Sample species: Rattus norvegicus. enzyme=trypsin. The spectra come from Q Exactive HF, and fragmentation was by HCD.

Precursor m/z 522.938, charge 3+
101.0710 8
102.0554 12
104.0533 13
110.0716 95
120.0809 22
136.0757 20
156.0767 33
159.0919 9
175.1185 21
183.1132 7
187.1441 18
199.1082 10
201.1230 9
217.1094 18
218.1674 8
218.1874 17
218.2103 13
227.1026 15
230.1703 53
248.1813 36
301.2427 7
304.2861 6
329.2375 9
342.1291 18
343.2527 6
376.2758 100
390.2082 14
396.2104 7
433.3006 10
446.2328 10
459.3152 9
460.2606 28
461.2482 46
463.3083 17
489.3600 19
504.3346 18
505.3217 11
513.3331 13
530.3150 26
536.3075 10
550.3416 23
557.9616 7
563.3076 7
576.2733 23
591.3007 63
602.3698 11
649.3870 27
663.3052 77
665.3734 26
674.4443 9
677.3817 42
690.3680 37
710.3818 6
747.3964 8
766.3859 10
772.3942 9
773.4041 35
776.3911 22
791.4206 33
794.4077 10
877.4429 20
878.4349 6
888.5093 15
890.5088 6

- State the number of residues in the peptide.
  Residue count: 12.

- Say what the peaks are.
  663.3052 y6
591.3007 b3
230.1703 tag ion
461.2482 y4
690.3680 b4
773.4041 b5-H2O
791.4206 b5
460.2606 b2
576.2733 y5
776.3911 y7
175.1185 y1
877.4429 y8
390.2082 y3
104.0533 imm. M
102.0554 imm. E
101.0710 imm. Q
563.3076 a3

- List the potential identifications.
  (tmt)-TEMVTISDASQR - very high, 99%